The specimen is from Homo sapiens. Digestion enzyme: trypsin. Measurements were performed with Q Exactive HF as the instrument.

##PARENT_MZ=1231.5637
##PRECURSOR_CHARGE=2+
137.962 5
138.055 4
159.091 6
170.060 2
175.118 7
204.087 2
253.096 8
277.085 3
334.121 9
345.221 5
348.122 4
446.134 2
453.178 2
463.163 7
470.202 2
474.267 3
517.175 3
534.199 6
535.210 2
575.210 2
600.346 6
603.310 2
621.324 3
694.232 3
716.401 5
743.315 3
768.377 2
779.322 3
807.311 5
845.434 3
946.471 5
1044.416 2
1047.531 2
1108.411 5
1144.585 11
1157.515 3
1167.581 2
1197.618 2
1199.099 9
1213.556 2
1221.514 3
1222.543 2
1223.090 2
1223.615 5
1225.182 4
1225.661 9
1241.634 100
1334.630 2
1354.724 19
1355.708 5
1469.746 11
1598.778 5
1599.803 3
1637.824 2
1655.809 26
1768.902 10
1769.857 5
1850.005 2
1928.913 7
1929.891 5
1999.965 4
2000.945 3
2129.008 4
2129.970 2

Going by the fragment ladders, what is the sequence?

For the precursor at m/z 1231.5637 in charge state 2+, the neutral mass is 2461.113 Da.

y ions, from the C-terminus, starting at water plus a proton (19.018):
y1 175.118: +156.100 = R
y3 345.221: +170.103 = possibly A + V, or G + L/I
y4 474.267: +129.046 = E
y5 603.310: +129.043 = E
y6 716.401: +113.091 = L/I
y7 845.434: +129.033 = E
y8 946.471: +101.037 = T
y9 1047.531: +101.060 = T
y10 1144.585: +97.054 = P
y11 1241.634: +97.049 = P
y12 1354.724: +113.090 = L/I
y13 1469.746: +115.022 = D
y14 1598.778: +129.032 = E
y15 1655.809: +57.031 = G
y16 1768.902: +113.093 = L/I
y17 1928.913: +160.011 = C(+57.02)
y18 1999.965: +71.052 = A
y19 2129.008: +129.043 = E
End of the y ladder to MH+: 333.11 = possibly M(+15.99) + W

Starting from a proton (1.007), the b series reads from the N-terminus:
b2 334.121: +333.114 = possibly M(+15.99) + W
b3 463.163: +129.042 = E
b4 534.199: +71.036 = A
b5 694.232: +160.033 = C(+57.02)
b6 807.311: +113.079 = L/I
b? 1108.411: +301.100 = possibly D + W
b? 1221.514: +113.103 = L/I

Result: [333.114 Da]EAC(cam)LGEDLPPTTELEE[170.103 Da]R, incomplete where a mass is shown. Each L may be isoleucine.

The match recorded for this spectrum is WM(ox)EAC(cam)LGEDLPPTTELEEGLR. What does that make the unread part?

The gap of 333.114 is WM(ox), calculated 333.115.
The gap of 170.103 is GL, calculated 170.106.
Whole peptide: calculated 2461.114 Da, measured 2461.113.

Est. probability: 0.99
What each peak is: 159.09 = imm. W; 175.12 = y1; 277.09 = internal M(ox)E; 334.12 = b2; 345.22 = y3; 348.12 = internal M(ox)EA; 463.16 = b3; 470.20 = b4-CH4SO; 474.27 = y4; 534.20 = b4; 603.31 = y5; 621.32 = y11^2+; 694.23 = b5; 716.40 = y6; 743.32 = b6-CH4SO; 779.32 = a6; 807.31 = b6; 845.43 = y7; 946.47 = y8; 1047.53 = y9; 1108.41 = b9; 1144.59 = y10; 1221.51 = b10; 1222.54 = prec-H2O^2+; 1223.62 = y11-H2O; 1241.63 = y11; 1354.72 = y12; 1469.75 = y13; 1598.78 = y14; 1637.82 = y15-H2O; 1655.81 = y15; 1768.90 = y16; 1928.91 = y17; 1999.97 = y18; 2129.01 = y19